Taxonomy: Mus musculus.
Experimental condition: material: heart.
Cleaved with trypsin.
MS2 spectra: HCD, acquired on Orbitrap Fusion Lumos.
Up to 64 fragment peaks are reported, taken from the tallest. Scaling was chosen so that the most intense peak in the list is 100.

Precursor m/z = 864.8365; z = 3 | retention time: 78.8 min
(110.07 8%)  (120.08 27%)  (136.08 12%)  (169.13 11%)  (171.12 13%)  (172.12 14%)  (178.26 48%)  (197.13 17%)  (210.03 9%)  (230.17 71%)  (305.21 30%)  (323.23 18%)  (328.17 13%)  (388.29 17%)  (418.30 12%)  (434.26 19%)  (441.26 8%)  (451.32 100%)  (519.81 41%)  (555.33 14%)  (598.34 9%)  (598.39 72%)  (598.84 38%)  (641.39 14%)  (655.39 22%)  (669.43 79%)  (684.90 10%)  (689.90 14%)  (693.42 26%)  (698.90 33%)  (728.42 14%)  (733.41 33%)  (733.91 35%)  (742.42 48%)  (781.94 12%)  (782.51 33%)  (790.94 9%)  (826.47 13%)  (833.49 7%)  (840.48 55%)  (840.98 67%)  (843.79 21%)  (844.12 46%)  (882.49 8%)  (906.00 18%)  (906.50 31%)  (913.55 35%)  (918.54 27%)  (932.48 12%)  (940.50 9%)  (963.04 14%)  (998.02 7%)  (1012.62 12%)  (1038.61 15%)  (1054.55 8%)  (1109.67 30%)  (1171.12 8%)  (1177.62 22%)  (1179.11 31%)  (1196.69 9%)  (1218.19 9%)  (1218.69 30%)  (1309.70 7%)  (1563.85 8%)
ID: (tmtpro)-EGK(tmtpro)DASLSSPVMLAFK(tmtpro)
ID confidence: 0.99
PTMs: a TMTpro tag on the N-terminus, a TMTpro tag on K3 and a TMTpro tag on K16 | Molecular formula: C98[13C]21H197N21[15N]6O33S | Error: +2.4 ppm | Backbone bonds with an ion: 13 of 15 | Protein: Translin-associated protein X (Tsnax, Q9QZE7) | Protein's organism: Mus musculus | Stretches of unproven order: G2-D4
Ion assignments: 120.08: F immonium, 169.13: internal-PV-CO, 197.13: internal-PV, 305.21: tag ion, 328.17: internal-PVM, 434.26: b1, 441.26: internal-PVML, 451.32: y1, 519.81: b4 2+, 555.33: b5 2+, 598.39: y2, 598.84: b6 2+, 655.39: b7 2+, 669.43: y3, 689.90: b8-H2O 2+, 698.90: b8 2+, 733.41: b9-H2O 2+, 733.91: b9-H2O 2+ isotope, 742.42: b9 2+, 781.94: b10-H2O 2+, 782.51: y4, 790.94: b10 2+, 840.48: b11 2+, 840.98: b11 2+ isotope, 906.00: b12 2+, 906.50: b12 2+ isotope, 913.55: y5, 1012.62: y6, 1038.61: b4, 1109.67: y7, 1196.69: b6, 1563.85: b10-NH3